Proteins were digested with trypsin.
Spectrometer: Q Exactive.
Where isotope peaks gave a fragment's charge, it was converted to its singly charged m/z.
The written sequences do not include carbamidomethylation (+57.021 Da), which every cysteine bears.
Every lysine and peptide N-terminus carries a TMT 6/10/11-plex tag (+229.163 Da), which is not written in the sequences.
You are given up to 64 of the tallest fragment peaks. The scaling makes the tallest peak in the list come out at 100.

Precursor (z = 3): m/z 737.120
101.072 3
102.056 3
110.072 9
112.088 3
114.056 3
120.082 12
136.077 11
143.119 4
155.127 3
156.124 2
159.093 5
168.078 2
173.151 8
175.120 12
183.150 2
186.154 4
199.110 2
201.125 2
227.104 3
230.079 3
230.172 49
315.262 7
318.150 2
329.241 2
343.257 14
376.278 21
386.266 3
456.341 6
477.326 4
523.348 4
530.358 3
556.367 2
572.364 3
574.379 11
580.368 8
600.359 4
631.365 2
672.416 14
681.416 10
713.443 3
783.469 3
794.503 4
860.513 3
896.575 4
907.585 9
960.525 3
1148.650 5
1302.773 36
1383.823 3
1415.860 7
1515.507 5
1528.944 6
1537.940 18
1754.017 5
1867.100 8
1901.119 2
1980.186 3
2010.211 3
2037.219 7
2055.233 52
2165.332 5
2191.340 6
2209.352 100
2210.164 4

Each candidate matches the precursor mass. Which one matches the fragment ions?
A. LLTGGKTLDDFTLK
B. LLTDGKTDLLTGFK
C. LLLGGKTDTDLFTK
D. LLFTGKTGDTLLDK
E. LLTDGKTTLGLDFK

Result: B, LLTDGKTDLLTGFK. Matched ions (b and y): 5 for A, 15 for B, 6 for C, 5 for D and 8 for E.

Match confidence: 0.99
Assigned peaks: {"2209.35": "p", "230.17": "tag ion", "1302.77": "b8", "376.28": "y1", "1537.94": "y10", "343.26": "b1", "672.42": "b4", "120.08": "Imm-F", "681.42": "y4", "907.59": "y6", "1867.10": "y13", "580.37": "y3", "315.26": "a1", "1415.86": "b9", "1528.94": "b10", "456.34": "b2", "1754.02": "y12", "794.50": "y5", "523.35": "y2", "631.37": "TDGK internal"}